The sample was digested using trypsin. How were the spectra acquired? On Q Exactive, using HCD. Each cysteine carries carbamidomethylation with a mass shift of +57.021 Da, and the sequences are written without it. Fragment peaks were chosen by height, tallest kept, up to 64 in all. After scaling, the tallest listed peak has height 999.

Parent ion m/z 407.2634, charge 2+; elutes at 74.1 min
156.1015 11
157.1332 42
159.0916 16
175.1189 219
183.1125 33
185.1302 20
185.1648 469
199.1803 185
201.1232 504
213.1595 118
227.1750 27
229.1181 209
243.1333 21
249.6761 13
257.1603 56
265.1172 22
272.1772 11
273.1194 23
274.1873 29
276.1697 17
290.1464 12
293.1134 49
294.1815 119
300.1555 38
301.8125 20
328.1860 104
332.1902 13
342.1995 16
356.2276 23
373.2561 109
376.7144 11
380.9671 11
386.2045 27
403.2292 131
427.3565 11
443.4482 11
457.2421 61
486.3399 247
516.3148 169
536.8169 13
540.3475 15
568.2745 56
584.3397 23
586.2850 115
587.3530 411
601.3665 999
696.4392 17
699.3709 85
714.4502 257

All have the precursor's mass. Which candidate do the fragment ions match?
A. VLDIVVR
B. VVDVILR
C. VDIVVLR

Candidate A. How many b and y ions match? 8 for A, 2 for B and 4 for C.

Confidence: confident
Ions assigned: 175.1189 = y1, 185.1648 = a2, 201.1232 = internal-LD-CO, 213.1595 = b2, 229.1181 = internal-LD, 257.1603 = y2-NH3, 274.1873 = y2, 328.1860 = b3, 342.1995 = internal-LDI, 356.2276 = y3-NH3, 373.2561 = y3, 486.3399 = y4, 584.3397 = y5-NH3, 601.3665 = y5, 696.4392 = y6-H2O, 714.4502 = y6